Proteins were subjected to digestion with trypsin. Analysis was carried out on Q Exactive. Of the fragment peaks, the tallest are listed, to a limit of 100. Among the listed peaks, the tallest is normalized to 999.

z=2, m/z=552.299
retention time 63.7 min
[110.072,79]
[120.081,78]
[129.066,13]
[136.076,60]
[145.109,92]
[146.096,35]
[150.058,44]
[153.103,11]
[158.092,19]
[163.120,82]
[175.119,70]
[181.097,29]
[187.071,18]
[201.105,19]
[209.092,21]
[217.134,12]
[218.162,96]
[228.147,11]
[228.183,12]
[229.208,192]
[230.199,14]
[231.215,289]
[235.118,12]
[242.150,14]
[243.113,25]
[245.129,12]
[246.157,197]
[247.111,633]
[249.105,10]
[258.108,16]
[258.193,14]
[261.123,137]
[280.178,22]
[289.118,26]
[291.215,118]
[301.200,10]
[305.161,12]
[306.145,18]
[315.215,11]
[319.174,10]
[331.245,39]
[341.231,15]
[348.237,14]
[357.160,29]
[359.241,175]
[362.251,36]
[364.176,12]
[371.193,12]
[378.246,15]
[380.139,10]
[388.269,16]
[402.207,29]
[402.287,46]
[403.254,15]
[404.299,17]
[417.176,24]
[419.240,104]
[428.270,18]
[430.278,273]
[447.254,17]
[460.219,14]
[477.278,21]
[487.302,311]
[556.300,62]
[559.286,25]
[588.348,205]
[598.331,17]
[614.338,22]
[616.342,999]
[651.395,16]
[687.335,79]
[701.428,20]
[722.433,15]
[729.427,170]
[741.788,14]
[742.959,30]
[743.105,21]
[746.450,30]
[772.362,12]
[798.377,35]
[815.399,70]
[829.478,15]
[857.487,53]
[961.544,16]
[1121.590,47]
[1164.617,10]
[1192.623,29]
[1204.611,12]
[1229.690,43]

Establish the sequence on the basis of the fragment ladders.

The precursor's neutral mass is 1102.583 Da, given m/z 552.299 and charge 2+.

From the N-terminus, the b series, with one proton (1.007) as its origin:
b1 246.157: +245.150 = T with the terminal +144.10
b2 359.241: +113.084 = L/I
b3 430.278: +71.037 = A
b4 487.302: +57.024 = G
b5 616.342: +129.040 = E
b6 729.427: +113.085 = L/I
b7 857.487: +128.060 = Q
Going from the last b ion to the whole peptide (MH+ minus water): 228.09 = a mass that would fit D + L/I, or E + V, or M + P, or N + N

Combined: (itraq4)-TLAGELQ(228.09 Da). These steps give only the mass of each gap. L stands for leucine or isoleucine, which have the same mass.

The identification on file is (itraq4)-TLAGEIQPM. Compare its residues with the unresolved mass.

PM weighs 228.093, for the gap of 228.09.
Calculated mass 1102.581 Da; observed 1102.583 Da.

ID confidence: 99%
Identified fragments:
* 616.342 = b5
* 247.111 = y2
* 487.302 = b4
* 430.278 = b3
* 588.348 = a5
* 246.157 = b1
* 359.241 = b2
* 729.427 = b6
* 218.162 = a1
* 145.109 = cleaved tag
* 857.487 = b7
* 402.287 = a3
* 150.058 = y1
* 331.245 = a2
* 357.160 = y3-H2O
* 701.428 = a6
* 187.071 = internal GE
* 598.331 = b5-H2O
* 258.108 = internal AGE
* 341.231 = b2-H2O
* 242.150 = internal IQ
* 129.066 = internal AG
* 371.193 = internal EIQ